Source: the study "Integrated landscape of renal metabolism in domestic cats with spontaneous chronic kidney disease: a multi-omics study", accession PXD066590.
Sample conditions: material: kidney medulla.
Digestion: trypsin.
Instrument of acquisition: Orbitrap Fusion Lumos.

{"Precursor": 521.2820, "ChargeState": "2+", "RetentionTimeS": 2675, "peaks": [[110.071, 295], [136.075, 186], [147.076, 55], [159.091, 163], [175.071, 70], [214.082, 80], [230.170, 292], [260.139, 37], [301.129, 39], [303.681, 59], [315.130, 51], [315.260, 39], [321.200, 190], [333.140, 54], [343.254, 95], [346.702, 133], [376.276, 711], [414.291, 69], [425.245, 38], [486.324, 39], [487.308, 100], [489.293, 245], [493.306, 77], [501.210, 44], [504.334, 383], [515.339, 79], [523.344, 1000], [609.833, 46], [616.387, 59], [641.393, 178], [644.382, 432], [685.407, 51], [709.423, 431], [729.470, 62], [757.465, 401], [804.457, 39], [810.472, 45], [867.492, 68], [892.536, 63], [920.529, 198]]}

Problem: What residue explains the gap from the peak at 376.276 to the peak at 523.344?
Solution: gap=147.068; residue=phenylalanine (F); residue mass=147.068

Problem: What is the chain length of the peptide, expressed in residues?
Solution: Peptide length = 7 residues.

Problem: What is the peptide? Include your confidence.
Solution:
1) SSGTWFK[TMT6plex] (confidence 0.99)

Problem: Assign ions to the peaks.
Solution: 376.276 = y1; 523.344 = y2; 709.423 = y3; 810.472 = y4; 867.492 = y5; 175.071 = b2; 333.140 = b4; 425.245 = y5-18^2+; 214.082 = b3-18; 315.130 = b4-18; 501.210 = b5-18; 147.076 = a2; 159.091 = imm W; 230.170 = tag ion

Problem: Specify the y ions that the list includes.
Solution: y1, y2, y3, y4 and y5.

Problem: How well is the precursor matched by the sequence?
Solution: The calculated m/z comes out at 521.2820, for an error of +0.1 ppm.

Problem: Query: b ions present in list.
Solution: b2 and b4.

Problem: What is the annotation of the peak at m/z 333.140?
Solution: At m/z 333.140 the ion is b4, which denotes the first 4 residues (SSGT), charge 1+.